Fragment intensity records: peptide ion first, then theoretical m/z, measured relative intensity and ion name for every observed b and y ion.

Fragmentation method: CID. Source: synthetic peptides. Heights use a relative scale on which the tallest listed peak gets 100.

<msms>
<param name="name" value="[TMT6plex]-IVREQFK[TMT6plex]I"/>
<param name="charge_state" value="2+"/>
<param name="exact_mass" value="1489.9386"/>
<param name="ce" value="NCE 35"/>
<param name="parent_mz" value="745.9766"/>
<mz>343.254 442.323 489.360 525.319 574.853 598.424 636.428 680.429 727.466 764.487 855.525 893.529 1002.593 1049.630 1148.699</mz>
<i>11 7 12 2 6 12 11 100 20 14 6 19 9 5 9</i>
<assignment>"b1" "b2" "y2" "y6(2+)" "y7(2+)" "b3" "y3" "b7(2+)" "b4" "y4" "b5" "y5" "b6" "y6" "y7"</assignment>
</msms>

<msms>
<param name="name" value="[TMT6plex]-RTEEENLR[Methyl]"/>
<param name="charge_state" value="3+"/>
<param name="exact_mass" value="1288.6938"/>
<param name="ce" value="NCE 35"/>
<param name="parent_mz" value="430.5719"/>
<mz>189.135 193.639 208.634 244.163 273.156 302.219 308.684 337.677 373.206 386.271 402.198 416.262 437.727 452.722 487.319 494.749 545.304 551.291 616.362 674.347 803.389 904.437 988.490</mz>
<i>24 7 3 5 1 13 28 5 32 7 7 100 13 6 6 66 25 41 1 18 3 2 2</i>
<assignment>"y1" "b1(2+)" "y3(2+)" "b2(2+)" "y4(2+)" "y2" "b3(2+)" "y5(2+)" "b4(2+)" "b1" "y6(2+)" "y3" "b5(2+)" "y7(2+)" "b2" "b6(2+)" "y4" "b7(2+)" "b3" "y5" "y6" "y7" "b6"</assignment>
</msms>

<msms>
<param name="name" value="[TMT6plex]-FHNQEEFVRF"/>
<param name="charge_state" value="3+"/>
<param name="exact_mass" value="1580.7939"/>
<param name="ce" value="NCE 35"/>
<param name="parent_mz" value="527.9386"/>
<mz>166.086 257.652 284.666 314.674 322.187 349.187 377.239 378.703 413.708 421.256 443.224 477.738 507.746 514.298 534.759 568.324 581.280 603.289 628.340 630.814 697.367 708.865 756.399 826.409 954.468 1068.511</mz>
<i>2 9 1 34 13 2 11 50 3 25 46 34 35 100 1 36 12 2 17 3 52 5 2 44 9 1</i>
<assignment>"y1" "b2(2+)" "y4(2+)" "b3(2+)" "y2" "y5(2+)" "b1" "b4(2+)" "y6(2+)" "y3" "b5(2+)" "y7(2+)" "b6(2+)" "b2" "y8(2+)" "y4" "b7(2+)" "y9(2+)" "b3" "b8(2+)" "y5" "b9(2+)" "b4" "y6" "y7" "y8"</assignment>
</msms>

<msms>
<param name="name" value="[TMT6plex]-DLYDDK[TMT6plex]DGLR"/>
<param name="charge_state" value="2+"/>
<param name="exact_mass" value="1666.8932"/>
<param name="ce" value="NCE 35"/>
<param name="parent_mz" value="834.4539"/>
<mz>288.203 345.197 409.258 458.281 460.251 466.772 524.285 604.832 605.817 621.345 662.345 690.856 736.371 747.398 817.509 851.398 932.536 1047.563 1208.656 1210.627 1323.683 1380.705 1493.789</mz>
<i>2 70 6 7 2 7 3 4 3 6 86 2 63 14 94 65 61 5 3 6 100 1 8</i>
<assignment>"y2" "b1" "y5(2+)" "b2" "y4" "y6(2+)" "y7(2+)" "b6(2+)" "y8(2+)" "b3" "b7(2+)" "b8(2+)" "b4" "b9(2+)" "y5" "b5" "y6" "y7" "b6" "y8" "b7" "b8" "b9"</assignment>
</msms>

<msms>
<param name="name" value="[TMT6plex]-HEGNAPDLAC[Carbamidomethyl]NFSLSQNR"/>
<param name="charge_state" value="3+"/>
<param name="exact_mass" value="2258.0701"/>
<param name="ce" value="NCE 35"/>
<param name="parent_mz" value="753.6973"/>
<mz>248.639 289.162 334.172 367.229 369.690 417.220 418.217 475.730 496.272 504.252 532.272 553.293 563.259 567.791 598.777 617.337 647.806 655.320 667.336 704.369 712.833 738.373 761.359 778.362 796.878 821.878 835.426 851.437 878.420 921.936 946.931 950.453 965.480 985.965 1042.986 1063.537 1125.511 1134.574 1196.548 1309.632</mz>
<i>1 7 6 3 11 10 4 40 3 63 44 4 9 51 6 26 31 4 4 100 4 50 3 66 4 29 3 27 46 17 1 10 23 13 7 9 24 11 13 3</i>
<assignment>"b2(2+)" "y2" "b4(2+)" "b1" "b5(2+)" "y3" "b6(2+)" "b7(2+)" "b2" "y4" "b8(2+)" "b3" "y9(2+)" "b9(2+)" "y10(2+)" "y5" "b10(2+)" "y11(2+)" "b4" "y6" "y12(2+)" "b5" "y13(2+)" "b12(2+)" "y14(2+)" "b13(2+)" "b6" "y7" "b14(2+)" "b15(2+)" "y17(2+)" "b7" "y8" "b16(2+)" "b17(2+)" "b8" "y9" "b9" "y10" "y11"</assignment>
</msms>

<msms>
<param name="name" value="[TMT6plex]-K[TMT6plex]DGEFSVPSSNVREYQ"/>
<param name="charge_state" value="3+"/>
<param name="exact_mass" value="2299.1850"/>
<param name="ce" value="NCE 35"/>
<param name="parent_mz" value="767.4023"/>
<mz>294.218 351.731 380.242 444.763 518.297 540.259 561.813 587.428 589.794 595.283 611.348 633.310 659.874 694.352 702.455 703.390 706.844 746.906 759.477 803.927 808.395 853.462 857.389 888.519 895.427 931.512 982.459 996.034 1035.588 1077.565 1079.512 1122.620 1178.580 1221.688 1265.612 1412.680 1598.745</mz>
<i>2 19 2 17 14 15 47 9 3 5 64 5 9 23 15 14 6 19 4 6 3 4 3 4 8 6 10 9 7 30 100 5 4 12 5 3 5</i>
<assignment>"b1(2+)" "b2(2+)" "b3(2+)" "b4(2+)" "b5(2+)" "y9(2+)" "b6(2+)" "b1" "y10(2+)" "y4" "b7(2+)" "y11(2+)" "b8(2+)" "y5" "b2" "b9(2+)" "y12(2+)" "b10(2+)" "b3" "b11(2+)" "y6" "b12(2+)" "y15(2+)" "b4" "y7" "b13(2+)" "y8" "b14(2+)" "b5" "b15(2+)" "y9" "b6" "y10" "b7" "y11" "y12" "y14"</assignment>
</msms>